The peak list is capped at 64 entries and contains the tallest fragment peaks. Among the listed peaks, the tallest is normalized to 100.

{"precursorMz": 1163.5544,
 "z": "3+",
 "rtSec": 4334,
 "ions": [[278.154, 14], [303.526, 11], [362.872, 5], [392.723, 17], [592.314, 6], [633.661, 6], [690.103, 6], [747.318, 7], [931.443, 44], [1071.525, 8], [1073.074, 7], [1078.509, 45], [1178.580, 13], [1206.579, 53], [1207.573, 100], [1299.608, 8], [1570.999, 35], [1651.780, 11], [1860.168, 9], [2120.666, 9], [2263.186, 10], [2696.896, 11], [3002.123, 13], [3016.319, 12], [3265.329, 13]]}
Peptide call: [Carbamidomethyl]-FRC[Carbamidomethyl]PEALFQPSFLGMESAGVHETTFNSIMK (prob. 35%)
Precursor neutral mass: 3487.641 Da
Assignments: 278.154 = y2, 592.314 = y5, 747.318 = b5, 931.443 = b7, 1078.509 = b8, 1178.580 = a9, 1206.579 = b9, 1207.573 = y10

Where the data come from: The sample material stems from Schistosoma mansoni. Conditions of this sample: material: esophageal fragment; time: adult, 45 days after mouse infection. Protein cleavage by trypsin.